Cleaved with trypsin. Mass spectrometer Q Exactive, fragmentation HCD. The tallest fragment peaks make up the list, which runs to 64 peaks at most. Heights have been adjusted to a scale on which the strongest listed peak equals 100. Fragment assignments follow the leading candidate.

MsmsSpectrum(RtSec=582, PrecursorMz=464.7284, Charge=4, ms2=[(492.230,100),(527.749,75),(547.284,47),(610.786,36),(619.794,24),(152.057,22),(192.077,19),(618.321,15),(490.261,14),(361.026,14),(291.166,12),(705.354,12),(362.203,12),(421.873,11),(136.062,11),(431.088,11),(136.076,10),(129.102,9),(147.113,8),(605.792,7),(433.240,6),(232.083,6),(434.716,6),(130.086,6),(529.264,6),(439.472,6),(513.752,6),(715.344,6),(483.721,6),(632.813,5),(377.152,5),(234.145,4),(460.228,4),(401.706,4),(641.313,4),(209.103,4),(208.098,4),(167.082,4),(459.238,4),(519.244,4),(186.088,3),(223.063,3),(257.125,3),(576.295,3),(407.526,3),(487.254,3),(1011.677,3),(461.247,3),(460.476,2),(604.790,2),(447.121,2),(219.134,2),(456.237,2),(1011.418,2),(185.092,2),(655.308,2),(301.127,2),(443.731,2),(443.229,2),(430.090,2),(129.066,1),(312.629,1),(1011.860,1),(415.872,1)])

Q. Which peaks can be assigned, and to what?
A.
internal AG: 129.066
y1-H2O: 129.102
y1-NH3: 130.086
y1: 147.113
internal PS-H2O: 167.082
internal PS: 185.092
internal AGG: 186.088
y2: 234.145
internal AGGA: 257.125
y3: 291.166
y4: 362.203
y10^2: 401.706
y5: 433.240
b7^2: 434.716
parent-H2O^4: 460.228
parent-H2O^4 M+1: 460.476
b8-NH3^2: 483.721
y6: 490.261
b8^2: 492.230
b9^2: 527.749
y7: 547.284
b11-H2O^2: 610.786
y8: 618.321
b11^2: 619.794
b12^2: 655.308
y9: 705.354

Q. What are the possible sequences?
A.
- RARPEEEDAPSAGGAAGSK (prob. 0.99)

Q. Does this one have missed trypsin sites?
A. After R1; 1 in total.

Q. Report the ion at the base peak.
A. The ion at m/z 492.230 is b8^2, corresponding to the first 8 residues (RARPEEED), charge 2+.